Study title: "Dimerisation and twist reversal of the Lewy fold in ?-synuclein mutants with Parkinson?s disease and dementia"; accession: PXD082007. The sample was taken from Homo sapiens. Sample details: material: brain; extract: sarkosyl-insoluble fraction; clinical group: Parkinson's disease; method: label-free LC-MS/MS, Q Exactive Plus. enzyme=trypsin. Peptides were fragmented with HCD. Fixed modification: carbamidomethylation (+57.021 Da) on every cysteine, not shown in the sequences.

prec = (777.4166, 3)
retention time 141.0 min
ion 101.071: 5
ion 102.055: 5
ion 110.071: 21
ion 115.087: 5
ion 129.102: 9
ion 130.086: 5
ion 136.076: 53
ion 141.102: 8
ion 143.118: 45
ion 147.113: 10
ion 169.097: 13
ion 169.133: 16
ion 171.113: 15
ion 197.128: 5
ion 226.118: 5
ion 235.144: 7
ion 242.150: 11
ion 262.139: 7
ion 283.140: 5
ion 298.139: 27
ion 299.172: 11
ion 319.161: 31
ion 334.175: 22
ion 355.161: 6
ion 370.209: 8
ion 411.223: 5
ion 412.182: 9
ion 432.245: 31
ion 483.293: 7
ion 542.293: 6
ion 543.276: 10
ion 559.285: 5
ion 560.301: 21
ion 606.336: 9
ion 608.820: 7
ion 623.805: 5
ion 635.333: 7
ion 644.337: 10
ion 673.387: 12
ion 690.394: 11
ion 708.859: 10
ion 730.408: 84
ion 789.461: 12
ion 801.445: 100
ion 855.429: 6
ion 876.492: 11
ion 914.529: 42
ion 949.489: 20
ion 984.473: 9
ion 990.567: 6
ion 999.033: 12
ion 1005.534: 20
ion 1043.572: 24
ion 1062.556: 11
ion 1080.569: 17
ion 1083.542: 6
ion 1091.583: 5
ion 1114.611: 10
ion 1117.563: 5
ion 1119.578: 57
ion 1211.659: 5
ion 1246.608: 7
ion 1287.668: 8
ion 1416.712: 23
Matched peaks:
Imm-Q 101.071
Imm-E 102.055
y1-H2O 129.102
y1-NH3 130.086
Imm-Y 136.076
internal PA-CO 141.102
a2 143.118
y1 147.113
internal PA 169.097
b2 171.113
internal GPA 226.118
internal LQ 242.150
y2 262.139
internal GGPA 283.140
internal PAE 298.139
internal GLQ 299.172
y3 319.161
b3 334.175
internal GPAE 355.161
internal AGLQ 370.209
internal PAEI 411.223
y4 432.245
y5-H2O 542.293
y5-NH3 543.276
y5 560.301
y12 2+ 606.336
b12 2+ 608.820
b13-H2O 2+ 635.333
b13 2+ 644.337
y6 673.387
b6 690.394
b14 2+ 708.859
y7 730.408
b7 789.461
y8 801.445
b8 876.492
y9 914.529
y20 2+ 999.033
b9 1005.534
y10 1043.572
b10 1062.556
y21 2+ 1080.569
a11 1091.583
y11 1114.611
b11 1119.578
y12 1211.659
b13 1287.668
b14 1416.712
Proposed peptides:
  GIYVTRVSEGGPAEIAGLQIGDK (99%)
Mods: none
Mass error: +0.1 ppm
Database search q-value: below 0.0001
Order not fixed by the main ion series: G1-I2, V4-R6